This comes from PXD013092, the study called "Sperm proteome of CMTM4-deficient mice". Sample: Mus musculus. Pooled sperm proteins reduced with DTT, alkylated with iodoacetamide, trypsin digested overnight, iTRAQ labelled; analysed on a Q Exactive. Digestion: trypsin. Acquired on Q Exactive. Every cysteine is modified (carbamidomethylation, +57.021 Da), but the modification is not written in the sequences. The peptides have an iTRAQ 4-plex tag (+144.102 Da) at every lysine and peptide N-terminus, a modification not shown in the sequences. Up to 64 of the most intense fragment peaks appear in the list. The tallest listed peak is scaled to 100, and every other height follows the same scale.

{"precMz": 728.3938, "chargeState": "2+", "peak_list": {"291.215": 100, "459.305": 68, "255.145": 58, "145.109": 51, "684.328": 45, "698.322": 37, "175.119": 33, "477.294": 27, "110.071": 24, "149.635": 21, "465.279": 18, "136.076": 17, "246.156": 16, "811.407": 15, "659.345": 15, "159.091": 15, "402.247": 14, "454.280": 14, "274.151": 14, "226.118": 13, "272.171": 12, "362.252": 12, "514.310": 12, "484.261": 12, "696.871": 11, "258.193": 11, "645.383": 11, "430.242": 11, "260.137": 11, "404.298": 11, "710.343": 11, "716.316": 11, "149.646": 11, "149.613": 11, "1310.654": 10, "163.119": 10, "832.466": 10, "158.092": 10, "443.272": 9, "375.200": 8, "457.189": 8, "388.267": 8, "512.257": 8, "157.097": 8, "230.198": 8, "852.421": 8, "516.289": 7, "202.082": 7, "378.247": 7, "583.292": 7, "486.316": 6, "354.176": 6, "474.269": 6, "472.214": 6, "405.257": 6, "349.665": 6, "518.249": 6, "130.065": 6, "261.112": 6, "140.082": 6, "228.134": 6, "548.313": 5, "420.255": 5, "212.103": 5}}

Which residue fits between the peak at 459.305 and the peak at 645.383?
Gap of 186.078 observed, consistent with residue mass 186.079 for tryptophan (W).

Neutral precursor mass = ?
M = (m/z − 1.00728) × 2 = 1454.773 Da.

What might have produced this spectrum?
1. ETHADLWPAK (confidence 0.99)

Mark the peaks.
110.071 immonium H | 145.109 cleaved tag | 159.091 immonium W | 246.156 a(1) | 274.151 b(1) | 291.215 y(1) | 349.665 b(5)++ | 362.252 y(2) | 375.200 b(2) | 459.305 y(3) | 484.261 a(3) | 512.257 b(3) | 583.292 b(4) | 645.383 y(4) | 698.322 b(5) | 811.407 b(6)

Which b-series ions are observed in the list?
b1, b2, b3, b4, b5 and b6.

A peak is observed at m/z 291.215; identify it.
At m/z 291.215 the ion is y(1), which denotes the last residue (K), charge 1+.

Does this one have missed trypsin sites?
No missed sites.